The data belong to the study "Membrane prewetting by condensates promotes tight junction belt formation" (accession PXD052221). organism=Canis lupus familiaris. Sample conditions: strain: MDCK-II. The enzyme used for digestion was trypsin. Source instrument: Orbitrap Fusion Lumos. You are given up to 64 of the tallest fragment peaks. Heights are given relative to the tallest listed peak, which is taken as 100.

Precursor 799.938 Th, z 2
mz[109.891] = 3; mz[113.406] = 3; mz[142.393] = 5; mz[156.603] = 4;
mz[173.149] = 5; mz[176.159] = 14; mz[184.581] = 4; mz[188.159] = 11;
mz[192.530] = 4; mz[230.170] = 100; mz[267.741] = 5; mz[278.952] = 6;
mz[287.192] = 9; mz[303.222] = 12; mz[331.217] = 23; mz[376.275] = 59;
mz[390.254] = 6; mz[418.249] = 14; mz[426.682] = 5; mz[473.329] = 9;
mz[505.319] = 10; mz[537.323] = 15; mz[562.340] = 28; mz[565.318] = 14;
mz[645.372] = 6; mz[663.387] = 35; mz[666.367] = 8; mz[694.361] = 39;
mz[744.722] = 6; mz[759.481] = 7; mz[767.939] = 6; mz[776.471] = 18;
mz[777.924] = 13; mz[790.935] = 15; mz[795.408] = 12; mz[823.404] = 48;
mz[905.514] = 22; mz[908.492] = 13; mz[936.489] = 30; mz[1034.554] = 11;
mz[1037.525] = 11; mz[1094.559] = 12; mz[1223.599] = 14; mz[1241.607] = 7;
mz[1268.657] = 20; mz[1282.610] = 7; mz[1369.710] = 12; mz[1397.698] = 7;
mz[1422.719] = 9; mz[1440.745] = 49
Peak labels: 230.17 -> tag ion, 303.22 -> a1+, 331.22 -> b1+, 376.28 -> y1+, 390.25 -> a2+, 418.25 -> b2+, 505.32 -> y2+, 537.32 -> a3+, 562.34 -> y3+, 565.32 -> b3+, 645.37 -> y4-H2O+, 663.39 -> y4+, 666.37 -> a4+, 694.36 -> b4+, 776.47 -> y5+, 790.94 -> parent-H2O++, 795.41 -> a5+, 823.40 -> b5+, 905.51 -> y6+, 908.49 -> a6+, 936.49 -> b6+, 1034.55 -> y7+, 1094.56 -> b8+, 1223.60 -> b9+, 1268.66 -> y9+
Candidate sequences:
1) [TMT6plex]-TSFEELTGEK[TMT6plex] (very strong, 99%)
Molecular formula: C65[13C]8H117N13[15N]2O24
Monoisotopic mass: 1597.8605 Da
Cleavages seen: 9 of 9
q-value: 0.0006
Protein: Prostaglandin G/H synthase 2 (PTGS2, A0A8C0LV05)
Species: Canis lupus
Observed mass: 1597.861 Da